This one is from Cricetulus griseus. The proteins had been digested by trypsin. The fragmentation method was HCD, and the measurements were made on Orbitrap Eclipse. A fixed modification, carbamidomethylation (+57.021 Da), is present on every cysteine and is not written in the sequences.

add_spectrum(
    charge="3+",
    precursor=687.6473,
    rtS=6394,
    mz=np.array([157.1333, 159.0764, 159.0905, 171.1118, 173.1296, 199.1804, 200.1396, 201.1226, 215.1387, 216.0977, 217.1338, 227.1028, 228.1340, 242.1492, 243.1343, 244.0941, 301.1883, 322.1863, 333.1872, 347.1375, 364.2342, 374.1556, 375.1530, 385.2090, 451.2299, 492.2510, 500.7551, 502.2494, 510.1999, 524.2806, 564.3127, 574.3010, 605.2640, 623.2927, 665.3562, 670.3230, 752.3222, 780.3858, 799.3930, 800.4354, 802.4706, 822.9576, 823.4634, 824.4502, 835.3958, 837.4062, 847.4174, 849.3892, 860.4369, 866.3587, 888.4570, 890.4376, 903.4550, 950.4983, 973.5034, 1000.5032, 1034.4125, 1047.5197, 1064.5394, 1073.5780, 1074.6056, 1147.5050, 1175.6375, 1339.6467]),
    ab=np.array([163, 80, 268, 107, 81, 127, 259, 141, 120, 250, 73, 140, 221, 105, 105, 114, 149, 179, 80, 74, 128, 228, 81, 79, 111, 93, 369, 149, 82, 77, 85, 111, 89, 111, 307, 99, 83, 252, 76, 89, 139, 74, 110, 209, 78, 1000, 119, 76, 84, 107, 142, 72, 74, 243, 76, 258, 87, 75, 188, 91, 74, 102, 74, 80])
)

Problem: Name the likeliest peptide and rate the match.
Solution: MSQYLENMNIGDTIEFR
Match probability: 99%
Could also be: none close

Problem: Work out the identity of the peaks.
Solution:
- 837.4062: y7
- 665.3562: y5
- 780.3858: y6
- 950.4983: y8
- 1064.5394: y9
- 322.1863: y2
- 623.2927: b5
- 451.2299: y3
- 866.3587: b7
- 605.2640: b5-18
- 564.3127: y4
- 752.3222: b6
- 510.1999: b4
- 333.1872: y5(2+)
- 849.3892: y14-17(2+)
- 1047.5197: y9-17
- 347.1375: b3

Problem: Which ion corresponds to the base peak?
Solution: The signal at m/z 837.4062 corresponds to y7, namely the last 7 residues (GDTIEFR), charge 1+.